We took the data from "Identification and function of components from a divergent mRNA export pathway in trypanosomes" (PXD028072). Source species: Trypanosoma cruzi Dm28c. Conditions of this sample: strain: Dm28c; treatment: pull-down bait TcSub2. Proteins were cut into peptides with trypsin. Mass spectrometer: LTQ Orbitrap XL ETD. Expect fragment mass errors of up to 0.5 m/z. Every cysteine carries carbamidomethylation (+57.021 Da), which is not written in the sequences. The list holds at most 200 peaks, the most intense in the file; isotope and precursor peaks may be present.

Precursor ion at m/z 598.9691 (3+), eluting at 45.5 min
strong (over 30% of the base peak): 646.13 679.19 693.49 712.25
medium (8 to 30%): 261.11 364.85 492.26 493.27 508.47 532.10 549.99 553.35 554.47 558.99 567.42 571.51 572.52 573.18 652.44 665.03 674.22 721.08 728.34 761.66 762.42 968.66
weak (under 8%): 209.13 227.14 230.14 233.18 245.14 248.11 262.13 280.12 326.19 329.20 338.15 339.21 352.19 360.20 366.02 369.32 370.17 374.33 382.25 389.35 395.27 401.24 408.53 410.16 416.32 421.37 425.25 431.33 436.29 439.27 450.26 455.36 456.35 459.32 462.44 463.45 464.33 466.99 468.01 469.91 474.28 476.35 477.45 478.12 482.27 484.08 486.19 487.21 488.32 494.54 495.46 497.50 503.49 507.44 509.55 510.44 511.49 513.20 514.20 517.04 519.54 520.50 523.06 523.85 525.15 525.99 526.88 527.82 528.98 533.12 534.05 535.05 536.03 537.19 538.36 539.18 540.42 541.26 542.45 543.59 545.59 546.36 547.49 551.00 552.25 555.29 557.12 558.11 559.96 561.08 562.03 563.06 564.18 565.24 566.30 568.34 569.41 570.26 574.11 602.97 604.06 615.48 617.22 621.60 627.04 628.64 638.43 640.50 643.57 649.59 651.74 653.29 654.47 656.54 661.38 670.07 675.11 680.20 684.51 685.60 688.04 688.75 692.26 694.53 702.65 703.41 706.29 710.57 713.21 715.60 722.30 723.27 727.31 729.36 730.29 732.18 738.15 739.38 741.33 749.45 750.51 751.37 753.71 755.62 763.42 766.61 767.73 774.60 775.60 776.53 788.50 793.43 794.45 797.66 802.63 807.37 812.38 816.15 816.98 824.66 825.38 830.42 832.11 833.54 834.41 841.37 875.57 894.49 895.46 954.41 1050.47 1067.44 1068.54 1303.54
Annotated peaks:
693.49: y12++
492.26: y4
508.47: y13+++
728.34: y6
652.44: b12++
364.85: y6++
761.66: y13++
532.10: y14+++
665.03: y11++
807.37: b8
729.36: y6 iso1
410.16: b4
954.41: b9
Putative peptide: SNAHGPNEFLHVPFTK (confidence 0.99)
Elemental formula: C82H119N23O23; Precursor mass error: +0.3 ppm; Bond coverage: 8 of 15; Order taken from the database: S1-N2, P6-E8, H11-V12, P13-K16